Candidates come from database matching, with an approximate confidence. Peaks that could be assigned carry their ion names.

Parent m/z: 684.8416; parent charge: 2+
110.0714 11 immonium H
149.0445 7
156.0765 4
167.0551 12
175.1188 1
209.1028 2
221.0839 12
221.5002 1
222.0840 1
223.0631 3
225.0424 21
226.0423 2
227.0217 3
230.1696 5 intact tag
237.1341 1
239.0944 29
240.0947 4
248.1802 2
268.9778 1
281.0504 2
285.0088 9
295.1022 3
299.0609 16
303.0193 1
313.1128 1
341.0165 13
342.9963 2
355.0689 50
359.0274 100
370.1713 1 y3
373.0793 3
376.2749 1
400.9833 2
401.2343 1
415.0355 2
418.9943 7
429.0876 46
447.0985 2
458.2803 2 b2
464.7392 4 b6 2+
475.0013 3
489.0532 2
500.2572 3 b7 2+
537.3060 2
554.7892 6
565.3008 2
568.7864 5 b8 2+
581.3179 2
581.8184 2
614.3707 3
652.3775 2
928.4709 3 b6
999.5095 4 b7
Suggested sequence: [+229.1629]-IDHFADAHVD (tentative, 40%)
Precursor neutral mass: 1367.669 Da

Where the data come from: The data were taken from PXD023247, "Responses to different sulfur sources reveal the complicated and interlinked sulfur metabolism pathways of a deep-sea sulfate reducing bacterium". Organism of origin: Oceanidesulfovibrio marinus. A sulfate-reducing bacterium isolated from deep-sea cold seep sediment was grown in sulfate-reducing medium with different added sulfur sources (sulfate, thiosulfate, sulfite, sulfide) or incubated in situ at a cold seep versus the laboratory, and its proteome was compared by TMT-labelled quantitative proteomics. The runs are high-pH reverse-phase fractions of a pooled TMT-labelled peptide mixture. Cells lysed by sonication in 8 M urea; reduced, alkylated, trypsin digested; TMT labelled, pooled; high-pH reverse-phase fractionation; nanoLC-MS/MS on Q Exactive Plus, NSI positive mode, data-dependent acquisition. Sample conditions: run type: fraction series; strain: CS1; material: cells. Proteins were subjected to digestion with trypsin. The instrument was Q Exactive Plus, and the fragmentation method was HCD.